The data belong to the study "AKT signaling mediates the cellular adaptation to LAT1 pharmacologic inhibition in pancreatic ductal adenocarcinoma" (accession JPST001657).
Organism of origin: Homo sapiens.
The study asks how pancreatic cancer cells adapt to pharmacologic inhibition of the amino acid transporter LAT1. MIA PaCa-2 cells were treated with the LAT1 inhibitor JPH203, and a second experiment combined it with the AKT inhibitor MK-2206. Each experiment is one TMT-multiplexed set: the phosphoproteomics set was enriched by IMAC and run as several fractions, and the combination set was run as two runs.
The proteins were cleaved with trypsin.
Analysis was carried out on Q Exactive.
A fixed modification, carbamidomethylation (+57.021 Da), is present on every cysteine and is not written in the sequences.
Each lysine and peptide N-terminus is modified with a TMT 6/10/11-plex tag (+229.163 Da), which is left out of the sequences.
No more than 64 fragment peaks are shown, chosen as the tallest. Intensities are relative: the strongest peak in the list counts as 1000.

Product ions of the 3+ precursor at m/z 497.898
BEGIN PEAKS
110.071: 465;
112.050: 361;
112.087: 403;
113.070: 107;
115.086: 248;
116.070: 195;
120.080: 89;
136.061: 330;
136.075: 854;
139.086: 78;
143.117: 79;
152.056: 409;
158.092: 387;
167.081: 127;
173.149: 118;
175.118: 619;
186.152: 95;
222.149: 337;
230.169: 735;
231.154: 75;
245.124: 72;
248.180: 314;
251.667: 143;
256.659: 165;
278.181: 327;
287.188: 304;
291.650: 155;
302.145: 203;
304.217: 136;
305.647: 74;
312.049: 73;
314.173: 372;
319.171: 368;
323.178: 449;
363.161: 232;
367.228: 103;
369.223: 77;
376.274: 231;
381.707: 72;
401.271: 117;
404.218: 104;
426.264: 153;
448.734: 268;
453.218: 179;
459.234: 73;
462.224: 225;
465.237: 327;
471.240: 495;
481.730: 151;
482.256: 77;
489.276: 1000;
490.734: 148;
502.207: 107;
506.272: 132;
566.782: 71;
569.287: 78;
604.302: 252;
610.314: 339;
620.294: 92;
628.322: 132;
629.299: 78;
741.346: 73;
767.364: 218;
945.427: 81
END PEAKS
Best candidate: GRS(+79.97)DYDGIGSR
Probability: 0.99
Mods: phosphorylation on S3
Intensity explained: 51%
Backbone bonds with an ion: 8 of 10
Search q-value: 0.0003
Neutral mass: 1490.672 Da
Order not fixed by the main ion series: G7-I8, G9-S10
Peak identities:
BEGIN PEAKS
110.071: 465 = ?;
112.050: 361 = ?;
112.087: 403 = immonium R-NH3;
113.070: 107 = ?;
115.086: 248 = ?;
116.070: 195 = ?;
120.080: 89 = ?;
136.061: 330 = ?;
136.075: 854 = immonium Y;
139.086: 78 = ?;
143.117: 79 = ?;
152.056: 409 = ?;
158.092: 387 = y1-NH3;
167.081: 127 = ?;
173.149: 118 = ?;
175.118: 619 = y1;
186.152: 95 = ?;
222.149: 337 = b2^2+;
230.169: 735 = cleaved tag;
231.154: 75 = ?;
245.124: 72 = y2-NH3;
248.180: 314 = ?;
251.667: 143 = ?;
256.659: 165 = b3-H3PO4^2+;
278.181: 327 = ?;
287.188: 304 = b1;
291.650: 155 = ?;
302.145: 203 = y3-NH3;
304.217: 136 = ?;
305.647: 74 = b3^2+;
312.049: 73 = ?;
314.173: 372 = b4-H3PO4^2+;
319.171: 368 = y3;
323.178: 449 = ?;
363.161: 232 = b4^2+;
367.228: 103 = ?;
369.223: 77 = ?;
376.274: 231 = ?;
381.707: 72 = ?;
401.271: 117 = ?;
404.218: 104 = ?;
426.264: 153 = b2-NH3;
448.734: 268 = ?;
453.218: 179 = b6-H3PO4^2+;
459.234: 73 = ?;
462.224: 225 = ?;
465.237: 327 = precursor-H3PO4^3+;
471.240: 495 = ?;
481.730: 151 = b7-H3PO4^2+;
482.256: 77 = ?;
489.276: 1000 = y5;
490.734: 148 = ?;
502.207: 107 = b6^2+;
506.272: 132 = ?;
566.782: 71 = b9-H3PO4^2+;
569.287: 78 = ?;
604.302: 252 = y6;
610.314: 339 = ?;
620.294: 92 = ?;
628.322: 132 = ?;
629.299: 78 = ?;
741.346: 73 = ?;
767.364: 218 = y7;
945.427: 81 = ?
END PEAKS